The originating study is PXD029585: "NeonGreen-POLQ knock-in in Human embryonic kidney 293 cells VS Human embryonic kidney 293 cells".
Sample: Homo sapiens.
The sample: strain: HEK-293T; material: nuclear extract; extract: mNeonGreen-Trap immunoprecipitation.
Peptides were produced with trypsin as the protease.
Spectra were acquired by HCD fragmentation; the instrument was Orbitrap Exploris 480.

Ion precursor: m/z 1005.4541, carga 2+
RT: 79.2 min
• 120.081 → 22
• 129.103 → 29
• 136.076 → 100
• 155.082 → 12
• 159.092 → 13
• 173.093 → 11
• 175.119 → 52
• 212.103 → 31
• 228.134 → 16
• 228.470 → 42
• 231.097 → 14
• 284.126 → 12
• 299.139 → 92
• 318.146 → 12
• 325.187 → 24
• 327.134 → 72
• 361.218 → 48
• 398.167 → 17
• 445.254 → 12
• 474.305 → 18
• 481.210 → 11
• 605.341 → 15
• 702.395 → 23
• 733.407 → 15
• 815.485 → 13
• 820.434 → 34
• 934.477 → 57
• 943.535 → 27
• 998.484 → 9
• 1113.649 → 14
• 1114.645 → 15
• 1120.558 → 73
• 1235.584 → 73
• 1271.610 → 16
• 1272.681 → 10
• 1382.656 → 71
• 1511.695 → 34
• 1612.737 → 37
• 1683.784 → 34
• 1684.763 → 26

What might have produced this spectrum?
YYATEFDWNSQMISVR (almost certain, 99%)

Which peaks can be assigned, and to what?
  120.081 immonium F
  136.076 immonium Y
  155.082 int(AT-H2O)
  159.092 immonium W
  173.093 int(AT)
  175.119 y1
  231.097 int(TE)
  299.139 a2
  327.134 b2
  361.218 y3
  398.167 b3
  474.305 y4
  481.210 b4-H2O
  605.341 y5
  733.407 y6
  820.434 y7
  934.477 y8
  1120.558 y9
  1235.584 y10
  1382.656 y11
  1511.695 y12
  1612.737 y13
  1683.784 y14

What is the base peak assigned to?
mz=136.076; ion=immonium Y; description=the immonium ion of tyrosine